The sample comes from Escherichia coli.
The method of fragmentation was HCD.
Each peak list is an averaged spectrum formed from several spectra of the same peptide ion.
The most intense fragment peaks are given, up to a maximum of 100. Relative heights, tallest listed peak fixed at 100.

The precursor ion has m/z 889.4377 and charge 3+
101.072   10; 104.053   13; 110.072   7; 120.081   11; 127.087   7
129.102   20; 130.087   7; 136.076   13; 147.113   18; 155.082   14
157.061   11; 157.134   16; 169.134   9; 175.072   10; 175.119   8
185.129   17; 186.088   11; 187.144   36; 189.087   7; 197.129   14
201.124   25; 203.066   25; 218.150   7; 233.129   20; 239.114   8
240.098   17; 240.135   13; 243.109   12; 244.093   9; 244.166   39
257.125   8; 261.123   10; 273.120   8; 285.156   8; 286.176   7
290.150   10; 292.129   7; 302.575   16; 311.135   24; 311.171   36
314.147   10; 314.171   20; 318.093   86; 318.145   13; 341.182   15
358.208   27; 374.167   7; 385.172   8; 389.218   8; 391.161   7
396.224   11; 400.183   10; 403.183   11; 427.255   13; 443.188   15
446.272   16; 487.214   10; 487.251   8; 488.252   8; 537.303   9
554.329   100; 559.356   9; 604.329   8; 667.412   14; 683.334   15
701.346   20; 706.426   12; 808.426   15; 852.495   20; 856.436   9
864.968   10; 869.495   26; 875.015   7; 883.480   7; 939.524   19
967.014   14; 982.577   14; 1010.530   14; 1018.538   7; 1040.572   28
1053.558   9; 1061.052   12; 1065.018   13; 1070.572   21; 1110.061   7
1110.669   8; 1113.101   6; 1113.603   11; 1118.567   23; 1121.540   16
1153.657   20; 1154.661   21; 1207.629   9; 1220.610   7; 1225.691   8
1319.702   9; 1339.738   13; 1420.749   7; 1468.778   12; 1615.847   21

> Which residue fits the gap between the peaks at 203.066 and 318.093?
The distance between the peaks is 115.027, which fits the residue mass of aspartate (D), 115.027.

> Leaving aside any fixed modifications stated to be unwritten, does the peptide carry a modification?
No reportable modification.

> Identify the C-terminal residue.
R, arginine.

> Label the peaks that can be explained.
m/z 120.081: immonium F
m/z 136.076: immonium Y
m/z 175.072: a2
m/z 175.119: y1
m/z 203.066: b2
m/z 292.129: int(SGF)
m/z 318.093: b3
m/z 391.161: int(FEN)
m/z 446.272: y4
m/z 487.214: int(ENDK)
m/z 537.303: int(IYFI)
m/z 559.356: y5
m/z 706.426: y6
m/z 808.426: y13(2+)
m/z 864.968: y14(2+)
m/z 869.495: y7
m/z 967.014: y16(2+)
m/z 982.577: y8
m/z 1010.530: y17(2+)
m/z 1061.052: y18(2+)
m/z 1110.061: y19-NH3(2+)
m/z 1110.669: y9
m/z 1118.567: y19(2+)
m/z 1225.691: y10
m/z 1339.738: y11
m/z 1468.778: y12
m/z 1615.847: y13

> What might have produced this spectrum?
SDDIDTSGFIFENDKIYFITLGR, confident

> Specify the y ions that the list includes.
y1, y4, y5, y6, y7, y8, y9, y10, y11, y12, y13, y14, y16, y17, y18 and y19.